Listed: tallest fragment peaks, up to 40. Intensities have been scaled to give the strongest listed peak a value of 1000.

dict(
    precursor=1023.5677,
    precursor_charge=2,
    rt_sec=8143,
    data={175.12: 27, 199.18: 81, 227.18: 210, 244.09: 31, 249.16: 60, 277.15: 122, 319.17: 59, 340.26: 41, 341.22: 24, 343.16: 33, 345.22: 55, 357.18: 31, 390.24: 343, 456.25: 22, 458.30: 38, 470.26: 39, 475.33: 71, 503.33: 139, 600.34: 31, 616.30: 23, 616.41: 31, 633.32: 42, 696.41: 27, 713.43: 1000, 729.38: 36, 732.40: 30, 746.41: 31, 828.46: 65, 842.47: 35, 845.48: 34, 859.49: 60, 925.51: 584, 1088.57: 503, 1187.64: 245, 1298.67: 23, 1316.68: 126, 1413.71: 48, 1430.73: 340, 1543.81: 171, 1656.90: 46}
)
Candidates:
- ILYLLNEVYPDPILAGSR [secure]
PTMs: none
Monoisotopic mass: 2045.1197 Da
Error: +0.5 ppm
Explained intensity: 84%
Cleavages seen: 12 of 17
Protein match: 3-ketoacyl-acyl carrier protein reductase (fabG, Q6MQQ5)
Protein's organism: Bdellovibrio bacteriovorus
Neutral mass: 2045.121 Da
Order not fixed by the main ion series: P12-A15, G16-S17
Fragment assignments: y7 713.43; y9 925.51; y10 1088.57; b3 390.24; y11 1187.64; b2 227.18; y14 1543.81; b4 503.33; y12 1316.68; LY internal 277.15; a2 199.18; a4 475.33; y8 828.46; LY-CO internal 249.16; b7 859.49; y3 319.17; LLNE internal 470.26; b7-NH3 842.47; NEV internal 343.16; LNE internal 357.18; NE internal 244.09; b5 616.41; y1 175.12; y7-NH3 696.41; LLN internal 341.22; y12-H2O 1298.67; LNEV internal 456.25

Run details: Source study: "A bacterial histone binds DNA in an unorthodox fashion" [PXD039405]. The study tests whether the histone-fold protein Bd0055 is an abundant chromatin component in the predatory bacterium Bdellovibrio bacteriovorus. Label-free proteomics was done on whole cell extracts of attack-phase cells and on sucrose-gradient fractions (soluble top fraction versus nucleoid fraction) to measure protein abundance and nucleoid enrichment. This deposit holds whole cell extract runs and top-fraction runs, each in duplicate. The sample: organism: Bdellovibrio bacteriovorus; material: cells; extract: whole cell extract; method: Q Exactive, HCD, 120 min gradient. The digesting enzyme was trypsin. Fragmentation was done with HCD.